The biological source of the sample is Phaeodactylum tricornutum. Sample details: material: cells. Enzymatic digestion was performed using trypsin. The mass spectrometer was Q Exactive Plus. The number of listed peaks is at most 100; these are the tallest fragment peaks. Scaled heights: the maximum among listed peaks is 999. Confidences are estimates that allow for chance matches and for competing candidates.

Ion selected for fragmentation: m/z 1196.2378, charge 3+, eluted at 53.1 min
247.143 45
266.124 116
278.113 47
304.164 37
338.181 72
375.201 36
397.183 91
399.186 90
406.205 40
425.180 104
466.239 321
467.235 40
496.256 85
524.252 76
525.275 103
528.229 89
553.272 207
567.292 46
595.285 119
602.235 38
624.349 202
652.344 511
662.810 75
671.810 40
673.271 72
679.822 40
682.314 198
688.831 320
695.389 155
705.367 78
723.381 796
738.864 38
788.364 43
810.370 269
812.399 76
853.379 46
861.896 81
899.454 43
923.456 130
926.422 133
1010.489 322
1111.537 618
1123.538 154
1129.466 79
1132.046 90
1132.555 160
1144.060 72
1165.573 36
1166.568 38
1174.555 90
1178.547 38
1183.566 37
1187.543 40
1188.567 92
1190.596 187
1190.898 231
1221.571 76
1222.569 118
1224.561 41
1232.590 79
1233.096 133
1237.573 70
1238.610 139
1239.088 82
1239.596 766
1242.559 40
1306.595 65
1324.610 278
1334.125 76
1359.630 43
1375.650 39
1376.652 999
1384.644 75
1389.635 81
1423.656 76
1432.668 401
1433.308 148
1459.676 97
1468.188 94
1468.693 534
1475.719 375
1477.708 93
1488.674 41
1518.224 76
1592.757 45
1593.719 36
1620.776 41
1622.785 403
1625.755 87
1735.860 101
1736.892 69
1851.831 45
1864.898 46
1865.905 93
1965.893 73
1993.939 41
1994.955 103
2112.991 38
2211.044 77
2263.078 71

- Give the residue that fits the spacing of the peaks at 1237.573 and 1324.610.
  The gap equals 87.037 and corresponds to serine (S), which has a residue mass of 87.032.

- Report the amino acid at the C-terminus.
  Residue: arginine (R).

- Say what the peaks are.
  internal FV (247.143), internal HQ (266.124), internal GYG (278.113), internal GFV (304.164), y2 (338.181), internal GFVA (375.201), y7-NH3++ (397.183), internal PTAE (399.186), b4 (406.205), internal GYGF (425.180), y4 (466.239), b10-NH3++ (496.256), internal PTAEE (528.229), b5 (553.272), y5 (595.285), internal PTSDNS (602.235), a6 (624.349), b6 (652.344), b13++ (662.810), y12-H2O++ (679.822), y6 (682.314), y12++ (688.831), a7 (695.389), b7-H2O (705.367), b7 (723.381), b16-H2O++ (788.364), y7 (810.370), b17-NH3++ (853.379), b17++ (861.896), y8 (923.456), b18++ (926.422), y9 (1010.489), y10 (1111.537), b11 (1123.538), y20++ (1132.046), y20++ 13C (1132.555), b22-H2O++ (1165.573), y21-H2O++ (1166.568), b22++ (1174.555), y11-H2O (1221.571), y11-NH3 (1222.569), y22++ (1232.590), y22++ 13C (1233.096), b12 (1237.573), b23++ (1238.610), y11 (1239.596), b13-H2O (1306.595), b13 (1324.610), y12-NH3 (1359.630), y25-NH3++ (1375.650), y12 (1376.652), y26-H2O++ (1423.656), y26++ (1432.668), y27-NH3++ (1459.676), y27++ (1468.188), y13 (1475.719), y14 (1622.785), y15 (1735.860), b18 (1851.831), y16 (1864.898), y16 13C (1865.905), y17 (1993.939), b21 (2211.044), y20 (2263.078)

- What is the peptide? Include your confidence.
  KGYGFVAPTSDNSPTAEEIFVHQTSIQSEGAYR
Probability correct: 99%

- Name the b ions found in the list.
  b4, b5, b6, b7, b11, b12, b13, b17, b18, b21, b22 and b23.

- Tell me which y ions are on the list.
  y2, y4, y5, y6, y7, y8, y9, y10, y11, y12, y13, y14, y15, y16, y17, y20, y22, y26 and y27.

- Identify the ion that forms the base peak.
  Ion: y12. m/z: 1376.652. Corresponds to the last 12 residues (HQTSIQSEGAYR), charge 1+.

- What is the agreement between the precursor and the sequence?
  The computed m/z is 1196.2410; the error is therefore -2.7 ppm.